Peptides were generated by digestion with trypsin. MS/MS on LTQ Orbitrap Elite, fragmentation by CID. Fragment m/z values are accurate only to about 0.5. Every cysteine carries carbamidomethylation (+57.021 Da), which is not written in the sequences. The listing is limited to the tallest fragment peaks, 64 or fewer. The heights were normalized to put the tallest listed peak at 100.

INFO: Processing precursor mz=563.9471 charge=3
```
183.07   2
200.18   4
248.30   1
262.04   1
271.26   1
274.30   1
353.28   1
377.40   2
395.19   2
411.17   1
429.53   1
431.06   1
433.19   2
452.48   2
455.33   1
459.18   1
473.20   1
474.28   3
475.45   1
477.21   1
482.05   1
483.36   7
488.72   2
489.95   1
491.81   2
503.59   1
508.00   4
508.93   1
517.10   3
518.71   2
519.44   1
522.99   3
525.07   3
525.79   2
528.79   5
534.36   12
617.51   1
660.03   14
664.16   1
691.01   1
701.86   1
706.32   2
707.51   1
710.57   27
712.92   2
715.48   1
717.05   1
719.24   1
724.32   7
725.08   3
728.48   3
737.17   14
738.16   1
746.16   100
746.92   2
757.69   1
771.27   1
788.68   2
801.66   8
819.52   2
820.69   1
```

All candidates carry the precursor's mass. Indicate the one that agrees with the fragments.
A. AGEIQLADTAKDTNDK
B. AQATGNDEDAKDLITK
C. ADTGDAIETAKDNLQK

Choose B, AQATGNDEDAKDLITK. A count of matched b and y ions gives 4 for A, 13 for B and 3 for C.

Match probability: 0.99
Peak assignments: b2-NH3 at 183.07, b2 at 200.18, y8 2+ at 452.48, y4 at 474.28, y4 M+1 at 475.45, y9 2+ at 517.10, y15-H2O 3+ at 534.36, y12 2+ at 660.03, y13 2+ at 710.57, y14-H2O 2+ or y14-NH3 2+ at 737.17, y14 2+ at 746.16